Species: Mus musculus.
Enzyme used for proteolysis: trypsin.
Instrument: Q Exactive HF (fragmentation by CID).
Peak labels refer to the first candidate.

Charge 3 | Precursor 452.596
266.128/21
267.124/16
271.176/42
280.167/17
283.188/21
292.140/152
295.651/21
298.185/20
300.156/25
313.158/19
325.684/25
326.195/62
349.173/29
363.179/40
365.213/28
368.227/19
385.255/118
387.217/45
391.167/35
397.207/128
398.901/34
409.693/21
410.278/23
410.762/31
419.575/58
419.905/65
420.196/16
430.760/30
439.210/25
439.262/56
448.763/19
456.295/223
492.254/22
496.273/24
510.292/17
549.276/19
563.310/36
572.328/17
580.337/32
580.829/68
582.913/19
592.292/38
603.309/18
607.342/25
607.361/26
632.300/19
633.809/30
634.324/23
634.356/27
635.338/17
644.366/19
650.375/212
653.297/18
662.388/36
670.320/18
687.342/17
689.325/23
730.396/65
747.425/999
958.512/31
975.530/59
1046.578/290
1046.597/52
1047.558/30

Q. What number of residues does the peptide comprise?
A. It has 12 residues.

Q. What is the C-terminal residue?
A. Arginine, R.

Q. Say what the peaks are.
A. 385.255 y3; 456.295 y4; 650.375 y5; 325.684 y5^2; 747.425 y6; 430.760 y7^2; 975.530 y8; 1046.578 y9; 580.337 y10^2; 419.575 y11^3; 496.273 b5; 271.176 y2-NH3; 368.227 y3-NH3; 439.262 y4-NH3; 730.396 y6-NH3; 958.512 y8-NH3; 292.140 internal-PH[+57.0215]; 300.156 internal-LAD; 363.179 internal-PH[+57.0215]A; 397.207 internal-PLAD; 510.292 internal-PLADI; 607.342 internal-PLADIP; 419.905 y11^3 isotope

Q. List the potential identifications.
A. VPLADIPH[+57.0215]APIR
Estimated confidence: good, 90%
Alternative assignments: none close